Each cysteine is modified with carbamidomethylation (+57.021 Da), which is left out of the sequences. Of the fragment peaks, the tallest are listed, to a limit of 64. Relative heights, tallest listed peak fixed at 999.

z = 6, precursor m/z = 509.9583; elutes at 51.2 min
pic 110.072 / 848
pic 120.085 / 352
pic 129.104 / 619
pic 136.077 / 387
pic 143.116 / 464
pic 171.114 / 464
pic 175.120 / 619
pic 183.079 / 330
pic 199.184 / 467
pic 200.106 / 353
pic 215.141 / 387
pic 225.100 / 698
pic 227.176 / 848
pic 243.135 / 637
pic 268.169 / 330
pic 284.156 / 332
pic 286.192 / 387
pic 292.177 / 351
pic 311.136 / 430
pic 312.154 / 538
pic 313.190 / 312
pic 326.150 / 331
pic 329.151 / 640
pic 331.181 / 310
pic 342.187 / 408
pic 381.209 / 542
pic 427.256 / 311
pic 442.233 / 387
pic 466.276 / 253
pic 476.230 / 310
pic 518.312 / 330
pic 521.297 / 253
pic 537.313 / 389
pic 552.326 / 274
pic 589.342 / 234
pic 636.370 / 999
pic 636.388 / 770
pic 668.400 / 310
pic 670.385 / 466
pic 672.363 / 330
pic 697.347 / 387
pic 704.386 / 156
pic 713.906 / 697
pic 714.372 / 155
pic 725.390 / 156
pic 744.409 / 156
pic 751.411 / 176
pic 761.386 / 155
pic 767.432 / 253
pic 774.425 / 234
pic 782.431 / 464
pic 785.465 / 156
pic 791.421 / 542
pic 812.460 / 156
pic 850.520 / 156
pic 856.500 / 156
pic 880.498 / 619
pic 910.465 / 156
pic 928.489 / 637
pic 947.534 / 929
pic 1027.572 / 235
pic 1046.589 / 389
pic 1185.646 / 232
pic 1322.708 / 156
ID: LLEAQIATGGIIDPVHSHRVPVDVAYKR [confident, 99%]
Elemental formula: C137H224N40O39
Theoretical neutral mass: 3053.6774 Da
Cleavages seen: 13 of 27
Source protein: Plectin (Plec, Q9QXS1)
Location: 2949-2976
Species: Mus musculus
Measured neutral mass: 3053.706 Da
Order not shown by the fragments: E3-A4, Q5-I6, A7-D13, P14-V15, H18-V20, P21-V22, Y26-K27
Peak assignments:
m/z 175.120: y1
m/z 466.276: y3
m/z 537.313: y4
m/z 636.388: y5
m/z 751.411: y6
m/z 947.534: y8
m/z 670.385: y11^2
m/z 713.906: y12^2
m/z 782.431: y13^2
m/z 880.498: y15^2
m/z 227.176: b2
m/z 427.256: b4
m/z 668.400: b6
m/z 286.192: y2-NH3
m/z 1185.646: y22-NH3^2
m/z 199.184: a2
m/z 312.154: int. DPV
m/z 313.190: int. AQI
m/z 442.233: int. LEAQ
m/z 110.072: imm. H
m/z 136.077: imm. Y

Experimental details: Source species: Mus musculus. Conditions of this sample: material: testis; genotype: pAcr-EGFP transgenic; extract: anti-GFP immunoprecipitation. For digestion, trypsin was used. Recorded on TripleTOF 5600.